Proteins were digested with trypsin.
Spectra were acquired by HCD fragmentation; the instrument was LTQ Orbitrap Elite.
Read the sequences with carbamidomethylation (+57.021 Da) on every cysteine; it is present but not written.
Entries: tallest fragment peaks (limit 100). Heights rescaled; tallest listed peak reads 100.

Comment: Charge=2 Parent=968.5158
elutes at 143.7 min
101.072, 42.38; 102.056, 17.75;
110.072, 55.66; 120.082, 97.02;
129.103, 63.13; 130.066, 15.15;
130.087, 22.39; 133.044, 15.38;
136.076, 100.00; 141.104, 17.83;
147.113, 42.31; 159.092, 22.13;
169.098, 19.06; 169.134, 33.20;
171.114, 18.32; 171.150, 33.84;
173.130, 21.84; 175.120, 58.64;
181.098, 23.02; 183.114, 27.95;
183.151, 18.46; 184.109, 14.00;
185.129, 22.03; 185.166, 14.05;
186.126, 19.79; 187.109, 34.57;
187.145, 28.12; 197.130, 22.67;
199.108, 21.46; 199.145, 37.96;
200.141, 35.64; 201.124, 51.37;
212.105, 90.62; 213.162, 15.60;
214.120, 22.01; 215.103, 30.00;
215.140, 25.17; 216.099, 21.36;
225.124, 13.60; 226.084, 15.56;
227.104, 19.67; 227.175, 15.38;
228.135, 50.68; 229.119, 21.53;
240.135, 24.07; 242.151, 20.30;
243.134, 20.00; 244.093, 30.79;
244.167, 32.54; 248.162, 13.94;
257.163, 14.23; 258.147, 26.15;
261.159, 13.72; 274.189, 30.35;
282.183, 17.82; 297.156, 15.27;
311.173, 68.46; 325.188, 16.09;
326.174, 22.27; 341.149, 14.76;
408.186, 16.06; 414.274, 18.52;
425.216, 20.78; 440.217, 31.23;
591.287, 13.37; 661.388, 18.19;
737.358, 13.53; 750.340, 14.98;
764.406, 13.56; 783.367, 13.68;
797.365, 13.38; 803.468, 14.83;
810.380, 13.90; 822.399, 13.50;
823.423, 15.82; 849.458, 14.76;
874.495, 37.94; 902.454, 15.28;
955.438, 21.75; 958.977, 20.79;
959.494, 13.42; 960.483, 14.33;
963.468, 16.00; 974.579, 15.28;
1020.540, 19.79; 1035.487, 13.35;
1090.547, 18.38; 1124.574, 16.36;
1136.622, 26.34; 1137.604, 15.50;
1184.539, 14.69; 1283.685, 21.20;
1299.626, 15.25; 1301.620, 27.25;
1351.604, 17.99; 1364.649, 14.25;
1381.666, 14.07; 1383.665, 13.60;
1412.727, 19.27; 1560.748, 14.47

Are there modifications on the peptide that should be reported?
No, nothing to report.

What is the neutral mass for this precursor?
In daltons, 1935.017, from (m/z − 1.00728) × 2.

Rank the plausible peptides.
{"VNPNVEFYVAAASSLVQK": "high, 99%"}

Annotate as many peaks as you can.
y1 = 147.113; y6 = 661.388; y8 = 803.468; y9 = 874.495; y11 = 1136.622; y12 = 1283.685; y13 = 1412.727; b2 = 214.120; b3 = 311.173; b4 = 425.216; b8 = 963.468; y1-H2O = 129.103; y1-NH3 = 130.087; y2-H2O = 257.163; y2-NH3 = 258.147; b4-NH3 = 408.186; b7-NH3 = 783.367; a2 = 186.126; precursor-H2O++ = 959.494; internal VAA = 242.151; internal PNVE = 440.217; Q immonium = 101.072; E immonium = 102.056; F immonium = 120.082; Y immonium = 136.076